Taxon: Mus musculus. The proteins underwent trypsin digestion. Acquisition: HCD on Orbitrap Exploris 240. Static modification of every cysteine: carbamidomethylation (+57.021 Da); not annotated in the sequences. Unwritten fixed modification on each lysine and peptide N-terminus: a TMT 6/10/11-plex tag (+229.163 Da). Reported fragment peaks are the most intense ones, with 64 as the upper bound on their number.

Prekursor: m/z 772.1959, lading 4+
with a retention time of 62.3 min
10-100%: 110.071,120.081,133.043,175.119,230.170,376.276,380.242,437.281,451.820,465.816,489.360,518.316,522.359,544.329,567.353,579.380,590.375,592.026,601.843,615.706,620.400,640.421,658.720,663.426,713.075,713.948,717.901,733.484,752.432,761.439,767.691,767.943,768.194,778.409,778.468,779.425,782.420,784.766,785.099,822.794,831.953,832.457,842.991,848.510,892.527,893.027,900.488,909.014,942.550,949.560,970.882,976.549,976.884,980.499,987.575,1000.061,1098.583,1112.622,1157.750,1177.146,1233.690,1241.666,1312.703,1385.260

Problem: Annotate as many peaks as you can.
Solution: 376.276 y1 +K, 489.360 y2 +L, 620.400 y3 +M, 733.484 y4 +L, 848.510 y5 +D, 949.560 y6 +T, 1112.622 y7 +Y, 1241.666 y8 +E, 1312.703 y9 +A, 942.550 y12++ +TKL, 1000.061 y13++ +D, 437.281 b4++, 544.329 b6++ +VD, 601.843 b7++ +D, 592.026 b10+++ +TKL, 615.706 b11+++ +A, 987.575 b12++ +E, 658.720 b12+++, 713.075 b13+++ +Y, 1177.146 b15++ +TD, 785.099 b15+++, 1233.690 b16++ +L, 822.794 b16+++, 767.691 prec-H2O++++, 767.943 prec-NH3++++, 230.170 intact tag, 768.194 prec-NH3++++ 13C

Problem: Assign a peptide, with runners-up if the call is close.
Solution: ANKTVDDTKLAEYTDLMLK - 0.99

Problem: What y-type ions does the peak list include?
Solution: y1, y2, y3, y4, y5, y6, y7, y8, y9, y12 and y13.

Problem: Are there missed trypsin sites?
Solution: 2: after K3 and K9.